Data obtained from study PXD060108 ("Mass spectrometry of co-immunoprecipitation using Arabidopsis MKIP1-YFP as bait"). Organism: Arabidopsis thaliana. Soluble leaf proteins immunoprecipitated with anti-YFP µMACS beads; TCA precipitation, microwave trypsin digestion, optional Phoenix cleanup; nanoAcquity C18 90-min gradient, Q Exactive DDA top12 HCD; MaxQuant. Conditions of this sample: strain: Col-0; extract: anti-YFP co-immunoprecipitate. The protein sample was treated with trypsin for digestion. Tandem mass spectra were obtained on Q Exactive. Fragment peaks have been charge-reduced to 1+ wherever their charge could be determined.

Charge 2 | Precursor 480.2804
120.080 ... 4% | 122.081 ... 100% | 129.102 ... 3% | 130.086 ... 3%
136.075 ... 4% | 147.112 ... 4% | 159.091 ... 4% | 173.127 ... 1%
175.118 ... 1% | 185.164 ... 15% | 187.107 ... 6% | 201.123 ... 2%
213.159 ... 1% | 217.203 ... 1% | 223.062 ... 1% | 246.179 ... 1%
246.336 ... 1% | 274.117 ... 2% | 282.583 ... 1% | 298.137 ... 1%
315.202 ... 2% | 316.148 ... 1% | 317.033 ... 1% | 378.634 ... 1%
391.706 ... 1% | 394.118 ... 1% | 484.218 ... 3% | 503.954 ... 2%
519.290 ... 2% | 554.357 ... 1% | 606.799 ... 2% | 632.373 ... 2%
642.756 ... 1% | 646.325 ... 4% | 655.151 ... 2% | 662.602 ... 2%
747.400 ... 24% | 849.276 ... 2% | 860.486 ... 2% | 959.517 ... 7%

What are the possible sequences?
  VLDLSWVK 99%

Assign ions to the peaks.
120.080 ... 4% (n/a) | 122.081 ... 100% (n/a) | 129.102 ... 3% (y(1)-H2O) | 130.086 ... 3% (y(1)-NH3)
136.075 ... 4% (n/a) | 147.112 ... 4% (y(1)) | 159.091 ... 4% (imm(W)) | 173.127 ... 1% (n/a)
175.118 ... 1% (n/a) | 185.164 ... 15% (a(2)) | 187.107 ... 6% (n/a) | 201.123 ... 2% (n/a)
213.159 ... 1% (b(2)) | 217.203 ... 1% (n/a) | 223.062 ... 1% (n/a) | 246.179 ... 1% (y(2))
246.336 ... 1% (n/a) | 274.117 ... 2% (n/a) | 282.583 ... 1% (n/a) | 298.137 ... 1% (int DLS-H2O)
315.202 ... 2% (n/a) | 316.148 ... 1% (int DLS) | 317.033 ... 1% (n/a) | 378.634 ... 1% (n/a)
391.706 ... 1% (n/a) | 394.118 ... 1% (n/a) | 484.218 ... 3% (n/a) | 503.954 ... 2% (n/a)
519.290 ... 2% (y(4)) | 554.357 ... 1% (n/a) | 606.799 ... 2% (n/a) | 632.373 ... 2% (y(5))
642.756 ... 1% (n/a) | 646.325 ... 4% (n/a) | 655.151 ... 2% (n/a) | 662.602 ... 2% (n/a)
747.400 ... 24% (y(6)) | 849.276 ... 2% (n/a) | 860.486 ... 2% (y(7)) | 959.517 ... 7% (n/a)